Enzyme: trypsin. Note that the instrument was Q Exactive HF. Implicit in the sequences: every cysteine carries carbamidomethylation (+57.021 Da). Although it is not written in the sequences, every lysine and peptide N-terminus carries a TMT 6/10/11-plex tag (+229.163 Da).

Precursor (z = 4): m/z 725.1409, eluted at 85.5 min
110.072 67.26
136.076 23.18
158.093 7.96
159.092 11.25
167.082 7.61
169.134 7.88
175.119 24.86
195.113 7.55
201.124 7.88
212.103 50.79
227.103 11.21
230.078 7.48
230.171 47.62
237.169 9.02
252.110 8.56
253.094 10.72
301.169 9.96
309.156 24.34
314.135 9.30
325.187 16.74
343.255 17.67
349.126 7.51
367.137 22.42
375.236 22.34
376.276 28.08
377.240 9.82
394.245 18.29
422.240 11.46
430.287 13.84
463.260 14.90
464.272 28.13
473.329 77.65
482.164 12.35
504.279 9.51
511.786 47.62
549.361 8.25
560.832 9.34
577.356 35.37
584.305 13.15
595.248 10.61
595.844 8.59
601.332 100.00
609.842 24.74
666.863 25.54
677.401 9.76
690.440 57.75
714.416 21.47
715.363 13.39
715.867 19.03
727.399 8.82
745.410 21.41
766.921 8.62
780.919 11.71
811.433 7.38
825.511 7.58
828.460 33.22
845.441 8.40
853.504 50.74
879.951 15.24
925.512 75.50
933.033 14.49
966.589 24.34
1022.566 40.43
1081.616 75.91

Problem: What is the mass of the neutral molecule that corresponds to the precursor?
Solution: 2896.534 Da = 4 × (m/z − 1.00728).

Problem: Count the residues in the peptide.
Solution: The peptide is 23 residues long.

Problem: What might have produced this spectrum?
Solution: LSFLYLDHNDLESVPPNLPESLR [0.99]

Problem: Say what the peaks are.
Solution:
mz,ion
110.072,Imm-H
136.076,Imm-Y
158.093,y1-NH3
175.119,y1
195.113,int. PP
201.124,int. SL
212.103,int. PN
227.103,int. PE
230.078,int. ND
230.171,tag ion
252.110,int. HN
253.094,int. DH
301.169,y5²⁺
309.156,int. PPN
314.135,int. PES
325.187,int. PNL
343.255,b1
367.137,int. DHN
375.236,y3
422.240,int. PPNL
430.287,b2
463.260,y8²⁺
482.164,int. DHND
504.279,y4
511.786,y9²⁺
549.361,a3
577.356,b3
584.305,y5-NH3
601.332,y5
609.842,b8²⁺
666.863,b9²⁺
690.440,b4
714.416,y6
715.867,b10-NH3²⁺
780.919,b11²⁺
811.433,y7-NH3
825.511,a5
828.460,y7
845.441,b12²⁺
853.504,b5
879.951,b13-H2O²⁺
925.512,y8
966.589,b6
1022.566,y9
1081.616,b7

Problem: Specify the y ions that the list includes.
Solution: y1, y3, y4, y5, y6, y7, y8 and y9.

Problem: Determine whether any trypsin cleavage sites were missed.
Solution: Count: 0.

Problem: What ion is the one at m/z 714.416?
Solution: The ion at m/z 714.416 is y6, corresponding to the last 6 residues (LPESLR), charge 1+.

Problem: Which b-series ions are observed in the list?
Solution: b1, b2, b3, b4, b5, b6, b7, b8, b9, b11 and b12.